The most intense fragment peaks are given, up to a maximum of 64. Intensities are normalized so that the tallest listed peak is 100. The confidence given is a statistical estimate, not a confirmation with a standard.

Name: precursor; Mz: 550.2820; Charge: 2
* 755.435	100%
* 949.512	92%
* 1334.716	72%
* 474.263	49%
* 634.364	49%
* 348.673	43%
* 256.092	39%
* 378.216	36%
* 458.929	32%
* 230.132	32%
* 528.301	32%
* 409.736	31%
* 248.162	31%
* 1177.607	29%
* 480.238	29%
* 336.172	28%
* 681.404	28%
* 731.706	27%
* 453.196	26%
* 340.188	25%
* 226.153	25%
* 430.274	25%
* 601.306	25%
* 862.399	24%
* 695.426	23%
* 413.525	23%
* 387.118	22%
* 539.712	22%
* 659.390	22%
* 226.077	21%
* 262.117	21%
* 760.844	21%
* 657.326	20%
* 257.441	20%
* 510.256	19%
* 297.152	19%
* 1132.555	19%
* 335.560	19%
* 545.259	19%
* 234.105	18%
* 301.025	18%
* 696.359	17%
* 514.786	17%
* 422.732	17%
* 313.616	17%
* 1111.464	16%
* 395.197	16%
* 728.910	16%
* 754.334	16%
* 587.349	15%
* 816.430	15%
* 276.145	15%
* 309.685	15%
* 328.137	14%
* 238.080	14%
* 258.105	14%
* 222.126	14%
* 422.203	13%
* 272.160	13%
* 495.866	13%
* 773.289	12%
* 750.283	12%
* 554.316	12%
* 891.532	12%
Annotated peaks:
* 248.162 = y2
* 256.092 = b3-H2O
* 378.216 = y7^2
* 474.263 = y4
* 587.349 = y5
* 755.435 = y7
Putative peptide: EGSAPALPETK - 0.90
Modifications: none | Theoretical neutral mass: 1098.5557 Da | Precursor mass error: -5.7 ppm | Cleavages seen: 4 of 10 | Observed mass: 1098.549 Da

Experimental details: Organism of origin: Triticum aestivum. The study examines protein S-nitrosylation in wheat roots during induced autophagy. Roots were incubated in water (control), antimycin A, potassium nitrite or S-nitrosoglutathione, and gel bands reacting with anti-S-nitrosocysteine antibodies were cut and identified by bottom-up proteomics. Recorded for this sample: strain: Kazanskaya Yubileinaya; material: root tips; extract: water-soluble proteins, in-gel trypsin digest of excised gel band. Digestion of the proteins employed trypsin. MS instrument: timsTOF Pro 2.